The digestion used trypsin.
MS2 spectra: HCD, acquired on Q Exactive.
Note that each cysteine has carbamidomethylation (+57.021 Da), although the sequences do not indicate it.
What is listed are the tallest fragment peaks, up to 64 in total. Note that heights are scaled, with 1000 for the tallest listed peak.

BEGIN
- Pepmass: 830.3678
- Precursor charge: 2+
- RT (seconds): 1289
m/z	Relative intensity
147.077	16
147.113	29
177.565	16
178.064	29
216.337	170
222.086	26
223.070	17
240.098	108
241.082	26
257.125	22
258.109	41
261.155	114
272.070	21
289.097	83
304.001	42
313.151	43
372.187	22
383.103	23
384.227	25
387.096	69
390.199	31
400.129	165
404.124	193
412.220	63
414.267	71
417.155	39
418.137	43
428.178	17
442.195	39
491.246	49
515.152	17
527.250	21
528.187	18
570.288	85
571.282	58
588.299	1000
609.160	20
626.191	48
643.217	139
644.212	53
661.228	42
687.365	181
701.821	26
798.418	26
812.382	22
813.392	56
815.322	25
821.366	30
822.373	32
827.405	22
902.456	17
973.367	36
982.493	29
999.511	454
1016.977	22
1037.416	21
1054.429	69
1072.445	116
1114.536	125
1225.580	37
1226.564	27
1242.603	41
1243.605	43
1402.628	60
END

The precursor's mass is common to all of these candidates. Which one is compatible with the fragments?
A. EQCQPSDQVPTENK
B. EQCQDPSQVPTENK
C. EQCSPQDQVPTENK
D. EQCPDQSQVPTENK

B, i.e. EQCQDPSQVPTENK. Count the b and y ions that match: 14 for A, 17 for B, 13 for C and 14 for D.

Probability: 0.99
Fragment assignments: 147.113: y1 | 240.098: b2-H2O | 241.082: b2-NH3 | 258.109: b2 | 261.155: y2 | 289.097: int. QC | 313.151: int. PSQ | 372.187: y3-H2O | 390.199: y3 | 400.129: b3-H2O | 404.124: int. CQD | 412.220: int. PSQV | 417.155: int. QCQ | 418.137: b3 | 428.178: int. QDPS | 442.195: int. PTEN | 491.246: y4 | 528.187: b4-H2O | 570.288: y5-H2O | 588.299: y5 | 643.217: b5-H2O | 661.228: b5 | 687.365: y6 | 701.821: y12²⁺ | 821.366: precursor-H2O²⁺ | 902.456: y8 | 973.367: b8 | 982.493: y9-NH3 | 999.511: y9 | 1054.429: b9-H2O | 1072.445: b9 | 1114.536: y10 | 1225.580: y11-NH3 | 1242.603: y11 | 1243.605: y11+i | 1402.628: y12